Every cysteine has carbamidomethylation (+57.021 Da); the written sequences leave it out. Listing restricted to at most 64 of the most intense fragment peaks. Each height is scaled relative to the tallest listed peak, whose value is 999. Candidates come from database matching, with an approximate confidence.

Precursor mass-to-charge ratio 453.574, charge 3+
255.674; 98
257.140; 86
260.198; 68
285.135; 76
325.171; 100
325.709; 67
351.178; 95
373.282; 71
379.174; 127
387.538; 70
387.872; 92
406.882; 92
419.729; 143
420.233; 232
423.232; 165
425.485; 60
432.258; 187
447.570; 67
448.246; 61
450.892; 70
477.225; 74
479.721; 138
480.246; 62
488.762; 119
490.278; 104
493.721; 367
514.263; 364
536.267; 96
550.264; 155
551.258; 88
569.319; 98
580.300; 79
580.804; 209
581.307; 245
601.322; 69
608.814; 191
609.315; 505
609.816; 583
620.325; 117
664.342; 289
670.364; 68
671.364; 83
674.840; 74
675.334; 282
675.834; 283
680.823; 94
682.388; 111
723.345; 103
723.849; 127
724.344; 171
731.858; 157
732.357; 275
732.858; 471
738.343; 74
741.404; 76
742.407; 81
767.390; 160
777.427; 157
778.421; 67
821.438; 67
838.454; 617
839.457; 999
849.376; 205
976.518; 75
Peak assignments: y2 260.20; y3 373.28; y4^2 255.67; y6 682.39; y7^2 423.23; b4 514.26; b7 849.38; b8^2 493.72; b9^2 550.26; precursor-H2O^3 447.57
Interpretation: LREDYGDHLLK (prob. 0.99)
Modified residues: none; Intensity explained: 15%; Cleavages seen: 5 of 10; Protein match: Medium-chain fatty acid--CoA ligase (alkK, Q1CYM5); Location: 529-539; Species: Myxococcus xanthus; Precursor neutral mass: 1357.700 Da; Order not shown by the fragments: L1-D4, G6-D7, L10-K11
Another precursor seems to contribute: MVINMGPSHPATHGTVR/4 at m/z 451.98, with y4 432.26; y5 569.32; y6 670.36; y7 741.40; y8 838.45

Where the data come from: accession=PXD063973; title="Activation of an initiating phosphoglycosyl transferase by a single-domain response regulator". The biological material was derived from Myxococcus xanthus DK 1622. Recorded for this sample: strain: DK1622 background; material: cells. Protease used: trypsin. The peptide ions were fragmented by HCD; the mass spectrometer was Orbitrap Exploris 480.